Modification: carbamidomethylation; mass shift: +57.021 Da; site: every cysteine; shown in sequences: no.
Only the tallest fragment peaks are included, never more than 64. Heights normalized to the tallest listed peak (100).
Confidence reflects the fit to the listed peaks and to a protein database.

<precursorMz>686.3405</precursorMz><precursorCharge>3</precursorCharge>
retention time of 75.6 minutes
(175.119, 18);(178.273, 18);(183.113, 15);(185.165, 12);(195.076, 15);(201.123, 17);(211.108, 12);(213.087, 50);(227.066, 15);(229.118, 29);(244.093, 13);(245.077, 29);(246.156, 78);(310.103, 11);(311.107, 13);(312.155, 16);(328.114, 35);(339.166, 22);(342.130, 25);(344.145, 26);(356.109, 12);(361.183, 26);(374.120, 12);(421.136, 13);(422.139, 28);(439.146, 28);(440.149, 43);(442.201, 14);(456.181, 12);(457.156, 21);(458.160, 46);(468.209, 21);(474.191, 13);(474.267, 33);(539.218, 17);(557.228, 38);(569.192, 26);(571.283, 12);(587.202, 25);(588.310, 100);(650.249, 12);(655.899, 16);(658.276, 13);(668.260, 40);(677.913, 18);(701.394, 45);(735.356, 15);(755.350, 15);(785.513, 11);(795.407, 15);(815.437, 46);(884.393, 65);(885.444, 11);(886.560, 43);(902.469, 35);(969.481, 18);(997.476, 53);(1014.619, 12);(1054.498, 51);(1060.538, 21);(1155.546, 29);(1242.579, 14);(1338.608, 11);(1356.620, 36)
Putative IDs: {"[Gln->pyro-Glu]-QLNEMRELGTSNLNLDAR": "99%"}
Mods: cyclisation to pyroglutamate on the N-terminus | Elemental formula: C84H141N27O31S | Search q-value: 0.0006 | Measured neutral mass: 2056.000 Da | Residues whose order the peaks leave open: Q1-N3, M5-R6
Ion assignments:
* 175.119 = y1+
* 201.123 = int LD-CO
* 229.118 = int LD
* 244.093 = int NE
* 246.156 = y2+
* 339.166 = b3+
* 361.183 = y3+
* 468.209 = b4+
* 474.267 = y4+
* 571.283 = y5-NH3+
* 588.310 = y5+
* 701.394 = y6+
* 735.356 = b13++
* 755.350 = b6+
* 795.407 = y14++
* 815.437 = y7+
* 884.393 = b7+
* 885.444 = y8-NH3+
* 902.469 = y8+
* 969.481 = a8+
* 997.476 = b8+
* 1054.498 = b9+
* 1060.538 = y10+
* 1155.546 = b10+
* 1242.579 = b11+
* 1338.608 = b12-H2O+
* 1356.620 = b12+

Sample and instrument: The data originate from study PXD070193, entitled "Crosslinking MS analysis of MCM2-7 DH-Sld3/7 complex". Sample species: Saccharomyces cerevisiae. Experimental condition: run type: fraction series; material: purified MCM2-7 double hexamer-Sld3/Sld7 protein complex; treatment: BS3 crosslinking; dose: 5 mM BS3; extract: tryptic peptides, size exclusion enriched crosslinked peptides; fraction: SEC fraction 9. Digestion protease: trypsin. Acquisition instrument: Orbitrap Fusion Lumos.